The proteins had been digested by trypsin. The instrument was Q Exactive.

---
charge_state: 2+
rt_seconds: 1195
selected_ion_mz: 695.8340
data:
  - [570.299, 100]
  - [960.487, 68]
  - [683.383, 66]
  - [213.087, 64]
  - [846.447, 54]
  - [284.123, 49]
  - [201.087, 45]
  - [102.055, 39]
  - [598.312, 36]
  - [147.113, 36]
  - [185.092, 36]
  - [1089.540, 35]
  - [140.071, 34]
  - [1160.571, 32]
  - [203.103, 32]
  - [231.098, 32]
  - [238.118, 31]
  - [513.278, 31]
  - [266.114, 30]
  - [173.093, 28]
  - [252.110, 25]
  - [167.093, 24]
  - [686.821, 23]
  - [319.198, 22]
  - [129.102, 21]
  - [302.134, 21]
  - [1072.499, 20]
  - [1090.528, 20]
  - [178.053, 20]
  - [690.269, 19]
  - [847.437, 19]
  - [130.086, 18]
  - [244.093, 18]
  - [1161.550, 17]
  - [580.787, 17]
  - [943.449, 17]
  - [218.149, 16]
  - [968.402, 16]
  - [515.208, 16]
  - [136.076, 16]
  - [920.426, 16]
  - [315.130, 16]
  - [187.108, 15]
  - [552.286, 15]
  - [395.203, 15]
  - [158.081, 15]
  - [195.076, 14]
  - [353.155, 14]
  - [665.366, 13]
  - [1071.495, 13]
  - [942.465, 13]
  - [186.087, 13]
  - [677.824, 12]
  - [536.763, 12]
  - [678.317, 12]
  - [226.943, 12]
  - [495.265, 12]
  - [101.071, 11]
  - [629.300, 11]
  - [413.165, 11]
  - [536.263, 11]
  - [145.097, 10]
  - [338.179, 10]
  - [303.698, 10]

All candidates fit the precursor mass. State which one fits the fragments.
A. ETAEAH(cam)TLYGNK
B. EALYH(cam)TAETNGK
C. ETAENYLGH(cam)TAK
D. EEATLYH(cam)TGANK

C = ETAENYLGH(cam)TAK. Matched fragment ions of the b and y series: 7 for A, 2 for B, 13 for C and 2 for D.

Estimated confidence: 90%
Marked peaks: y1 = 147.113; y2 = 218.149; y3 = 319.198; y4 = 513.278; y5 = 570.299; y6 = 683.383; y7 = 846.447; y8 = 960.487; y9 = 1089.540; y10 = 1160.571; y10^2+ = 580.787; b2 = 231.098; b3 = 302.134; y1-H2O = 129.102; y1-NH3 = 130.086; y4-H2O = 495.265; y5-H2O = 552.286; y6-H2O = 665.366; y9-NH3 = 1072.499; y9-H2O^2+ = 536.263; b2-H2O = 213.087; b3-H2O = 284.123; b4-H2O = 413.165; b6-H2O = 690.269; a1 = 102.055; a2 = 203.103; p-H2O^2+ = 686.821; TA-CO internal = 145.097; TA internal = 173.093; AE internal = 201.087; EN internal = 244.093; GH(cam) internal = 252.110; AEN internal = 315.130; GH(cam)T internal = 353.155; imm Y = 136.076; y9-H2O^2+ isotope = 536.763